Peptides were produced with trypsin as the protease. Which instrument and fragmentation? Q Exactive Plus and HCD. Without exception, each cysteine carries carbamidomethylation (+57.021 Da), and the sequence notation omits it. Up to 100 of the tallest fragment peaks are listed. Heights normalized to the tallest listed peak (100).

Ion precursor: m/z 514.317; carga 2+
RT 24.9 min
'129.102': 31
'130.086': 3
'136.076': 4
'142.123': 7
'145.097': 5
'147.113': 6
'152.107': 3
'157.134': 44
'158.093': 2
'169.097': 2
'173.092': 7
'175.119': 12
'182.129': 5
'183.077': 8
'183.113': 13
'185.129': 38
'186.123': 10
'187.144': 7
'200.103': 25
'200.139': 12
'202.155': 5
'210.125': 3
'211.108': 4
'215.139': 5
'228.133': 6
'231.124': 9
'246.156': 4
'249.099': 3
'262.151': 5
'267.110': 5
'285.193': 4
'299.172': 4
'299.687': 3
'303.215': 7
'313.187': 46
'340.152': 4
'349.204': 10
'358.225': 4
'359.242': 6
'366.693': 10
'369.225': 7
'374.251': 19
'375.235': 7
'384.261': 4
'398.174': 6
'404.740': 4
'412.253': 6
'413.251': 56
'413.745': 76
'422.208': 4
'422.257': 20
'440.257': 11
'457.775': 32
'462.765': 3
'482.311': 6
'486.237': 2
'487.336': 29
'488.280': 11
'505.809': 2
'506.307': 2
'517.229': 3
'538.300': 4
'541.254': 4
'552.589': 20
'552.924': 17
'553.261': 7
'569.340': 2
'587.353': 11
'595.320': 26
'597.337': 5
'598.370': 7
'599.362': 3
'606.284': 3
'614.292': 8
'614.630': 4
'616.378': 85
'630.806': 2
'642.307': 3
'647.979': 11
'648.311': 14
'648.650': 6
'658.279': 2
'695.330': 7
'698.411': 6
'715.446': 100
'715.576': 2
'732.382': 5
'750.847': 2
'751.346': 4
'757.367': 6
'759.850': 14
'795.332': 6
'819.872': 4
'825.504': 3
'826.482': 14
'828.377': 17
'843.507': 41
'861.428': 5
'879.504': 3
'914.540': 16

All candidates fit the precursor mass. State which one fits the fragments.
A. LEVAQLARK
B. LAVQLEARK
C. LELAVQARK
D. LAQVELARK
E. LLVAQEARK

D, sequence LAQVELARK. Tally of matched b and y ions: 6 for A, 10 for B, 5 for C, 14 for D and 5 for E.

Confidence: 99%
Annotation:
129.102 y1-H2O
130.086 y1-NH3
147.113 y1
157.134 a2
185.129 b2
200.103 internal AQ
200.139 internal QV-CO
228.133 internal QV
285.193 a3
299.172 internal AQV
299.687 y5-H2O 2+
303.215 y2
313.187 b3
358.225 y6 2+
374.251 y3
384.261 a4
412.253 b4
413.251 y7-H2O 2+
413.745 y7-NH3 2+
422.257 y7 2+
457.775 y8 2+
487.336 y4
505.809 parent-NH3 2+
506.307 parent-NH3 2+ isotope
598.370 y5-H2O
616.378 y5
715.446 y6
826.482 y7-NH3
843.507 y7
914.540 y8
Likely co-fragmented peptide: TAVCDIPPR, charge 2, m/z 514.76; its peaks: b2 173.092, y1 175.119, y3 369.225, y4 482.311, y5 597.337, y6 757.367